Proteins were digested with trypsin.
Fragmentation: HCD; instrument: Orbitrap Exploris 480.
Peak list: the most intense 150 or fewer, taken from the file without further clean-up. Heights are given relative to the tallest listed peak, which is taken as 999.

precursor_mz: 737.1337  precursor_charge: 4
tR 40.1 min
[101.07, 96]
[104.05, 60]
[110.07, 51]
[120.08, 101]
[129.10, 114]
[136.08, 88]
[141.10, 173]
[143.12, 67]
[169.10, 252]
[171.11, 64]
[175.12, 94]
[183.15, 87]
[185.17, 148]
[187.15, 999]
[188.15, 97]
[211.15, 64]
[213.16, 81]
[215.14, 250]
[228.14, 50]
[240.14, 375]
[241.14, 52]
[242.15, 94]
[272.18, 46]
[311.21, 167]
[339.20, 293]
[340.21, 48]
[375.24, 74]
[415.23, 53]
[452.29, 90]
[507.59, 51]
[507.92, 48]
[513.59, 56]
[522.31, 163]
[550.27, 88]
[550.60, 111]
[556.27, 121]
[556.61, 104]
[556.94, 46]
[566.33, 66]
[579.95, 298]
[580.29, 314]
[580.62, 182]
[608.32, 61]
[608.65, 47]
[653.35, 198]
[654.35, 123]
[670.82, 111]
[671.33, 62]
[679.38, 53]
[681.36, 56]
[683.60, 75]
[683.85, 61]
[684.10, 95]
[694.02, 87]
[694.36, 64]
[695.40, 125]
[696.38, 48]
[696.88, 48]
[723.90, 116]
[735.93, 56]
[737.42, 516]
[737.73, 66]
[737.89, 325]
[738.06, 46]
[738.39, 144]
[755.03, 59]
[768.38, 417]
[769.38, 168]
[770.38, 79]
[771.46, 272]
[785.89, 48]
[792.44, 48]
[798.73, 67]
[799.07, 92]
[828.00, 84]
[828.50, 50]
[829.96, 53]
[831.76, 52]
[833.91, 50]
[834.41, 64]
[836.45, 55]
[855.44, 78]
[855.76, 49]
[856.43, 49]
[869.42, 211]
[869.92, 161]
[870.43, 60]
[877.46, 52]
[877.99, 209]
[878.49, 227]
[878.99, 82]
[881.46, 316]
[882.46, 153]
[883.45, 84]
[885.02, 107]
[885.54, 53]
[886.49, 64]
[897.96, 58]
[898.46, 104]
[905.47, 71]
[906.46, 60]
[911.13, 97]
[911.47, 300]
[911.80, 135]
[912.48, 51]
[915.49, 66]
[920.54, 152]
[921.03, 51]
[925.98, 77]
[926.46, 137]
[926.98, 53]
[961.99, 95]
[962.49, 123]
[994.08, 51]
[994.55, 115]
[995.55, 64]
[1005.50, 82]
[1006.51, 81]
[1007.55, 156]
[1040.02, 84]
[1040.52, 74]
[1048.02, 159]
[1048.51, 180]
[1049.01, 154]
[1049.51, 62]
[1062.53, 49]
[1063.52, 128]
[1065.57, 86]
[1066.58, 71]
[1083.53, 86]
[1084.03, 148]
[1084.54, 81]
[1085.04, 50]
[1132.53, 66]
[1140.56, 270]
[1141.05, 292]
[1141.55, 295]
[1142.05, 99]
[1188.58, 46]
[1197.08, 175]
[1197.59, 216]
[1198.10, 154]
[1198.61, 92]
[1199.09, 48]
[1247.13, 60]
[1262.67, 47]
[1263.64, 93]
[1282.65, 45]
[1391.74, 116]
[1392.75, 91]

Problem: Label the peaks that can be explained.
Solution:
175.12	y1
375.24	y3
522.31	y4
653.35	y5
768.38	y6
881.46	y7
994.55	y8
1065.57	y9
1391.74	y12
696.38	y12^2
897.96	y15^2
961.99	y17^2
1048.02	y19^2
1083.53	y20^2
1140.56	y21^2
1197.08	y22^2
911.13	y26^3
683.60	y26^4
215.14	b2
1188.58	y22-17^2
187.15	a2
240.14	internal PAA
242.15	internal AAV
339.20	internal PAAV
452.29	internal PAAVI
566.33	internal PAAVIN
101.07	immonium Q
104.05	immonium M
110.07	immonium H
120.08	immonium F
188.15	a2 M+1
241.14	internal PAA M+1
340.21	internal PAAV M+1
683.85	y26^4 M+1
684.10	y26^4 M+2
696.88	y12^2 M+1
769.38	y6 M+1
770.38	y6 M+2
882.46	y7 M+1
898.46	y15^2 M+1
911.47	y26^3 M+1
911.80	y26^3 M+2
962.49	y17^2 M+1
1066.58	y9 M+1
1084.03	y20^2 M+1
1084.54	y20^2 M+2
1085.04	y20^2 M+3
1197.59	y22^2 M+1
1198.10	y22^2 M+2
1198.61	y22^2 M+3
1392.75	y12 M+1

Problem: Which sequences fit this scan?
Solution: TIPAAVINAGDGAHEHPTQALLDMFTVR (confidence 0.99)